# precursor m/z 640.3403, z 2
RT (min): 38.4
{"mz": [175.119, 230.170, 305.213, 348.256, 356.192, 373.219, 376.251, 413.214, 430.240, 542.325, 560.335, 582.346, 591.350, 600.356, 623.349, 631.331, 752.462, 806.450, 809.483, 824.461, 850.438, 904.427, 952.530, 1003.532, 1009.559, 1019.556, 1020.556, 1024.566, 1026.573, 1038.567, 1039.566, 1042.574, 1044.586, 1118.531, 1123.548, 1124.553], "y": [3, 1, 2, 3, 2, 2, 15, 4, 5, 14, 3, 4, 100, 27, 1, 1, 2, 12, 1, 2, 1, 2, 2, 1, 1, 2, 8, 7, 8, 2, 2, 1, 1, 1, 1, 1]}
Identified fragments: y_1 (175.119); cleaved tag (305.213); a_1 (348.256); y_3-NH3 (356.192); y_3 (373.219); b_1 (376.251); y_4-NH3 (413.214); y_4 (430.240); b_3-H3PO4 (542.325); p-H3PO4++ (591.350); y_6-NH3 (623.349); p-H2O++ (631.331); b_5-H3PO4 (752.462); y_8-H3PO4 (806.450); b_6-H3PO4 (809.483); b_5 (850.438); y_8 (904.427)
Best hit: (tmtpro)-APS(ph)PLGPTR (confidence 90%)
Modifications: a TMTpro tag on the N-terminus and phosphorylation on S3 | Calculated mass: 1278.6658 Da | Mass error: +0.2 ppm | Share of listed intensity explained: 69% | Cleavages seen: 4 of 8 | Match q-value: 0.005 | Neutral mass: 1278.666 Da | Order taken from the database: P2-L5, P7-T8

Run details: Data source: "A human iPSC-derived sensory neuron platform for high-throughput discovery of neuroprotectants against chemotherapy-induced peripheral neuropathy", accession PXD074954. Sample: Homo sapiens. Experimental condition: run type: fraction series; extract: Fe-NTA phosphopeptide enrichment; fraction: 4. The protease used was trypsin. Fragmentation was carried out by HCD, with Orbitrap Ascend as the instrument.